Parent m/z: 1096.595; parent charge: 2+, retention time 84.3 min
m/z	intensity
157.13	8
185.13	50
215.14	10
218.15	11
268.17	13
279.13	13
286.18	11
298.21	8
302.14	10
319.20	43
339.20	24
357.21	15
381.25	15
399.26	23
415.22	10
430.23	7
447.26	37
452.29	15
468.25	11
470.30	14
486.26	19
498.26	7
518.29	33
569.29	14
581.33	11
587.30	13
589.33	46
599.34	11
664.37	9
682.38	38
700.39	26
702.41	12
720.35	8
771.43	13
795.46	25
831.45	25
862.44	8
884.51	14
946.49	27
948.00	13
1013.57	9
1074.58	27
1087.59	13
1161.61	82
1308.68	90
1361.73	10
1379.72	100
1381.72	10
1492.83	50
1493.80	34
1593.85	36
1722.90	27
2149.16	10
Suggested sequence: LALTAETLAFSKDEIAAQTAK, 99%
Calculated monoisotopic mass: 2191.1736 Da
Observed mass: 2191.175 Da
Order not fixed by the main ion series: L1-A2, A20-K21
Identified fragments:
m/z 157.13: a2
m/z 185.13: b2
m/z 215.14: int. LT
m/z 218.15: y2
m/z 268.17: int. ALT-H2O
m/z 286.18: int. ALT
m/z 298.21: b3
m/z 302.14: int. TAE
m/z 319.20: y3
m/z 357.21: int. ALTA
m/z 381.25: b4-H2O
m/z 399.26: b4
m/z 415.22: int. LTAE
m/z 430.23: y4-NH3
m/z 447.26: y4
m/z 452.29: b5-H2O
m/z 470.30: b5
m/z 518.29: y5
m/z 581.33: b6-H2O
m/z 589.33: y6
m/z 599.34: b6
m/z 682.38: b7-H2O
m/z 700.39: b7
m/z 702.41: y7
m/z 795.46: b8-H2O
m/z 831.45: y8
m/z 884.51: b9
m/z 946.49: y9
m/z 948.00: y18^2
m/z 1013.57: b10-H2O
m/z 1074.58: y10
m/z 1087.59: p-H2O^2
m/z 1161.61: y11
m/z 1308.68: y12
m/z 1361.73: b13
m/z 1379.72: y13
m/z 1593.85: y15
m/z 1722.90: y16

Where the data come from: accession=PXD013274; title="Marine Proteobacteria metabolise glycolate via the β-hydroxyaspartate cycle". Sampled organism(s): Paracoccus denitrificans PD1222. Sample conditions: strain: PD1222; material: cells; time: mid-exponential phase; extract: SDS lysate, tryptic peptides (SP3). Protein digestion was performed with trypsin. Data acquired on Q Exactive.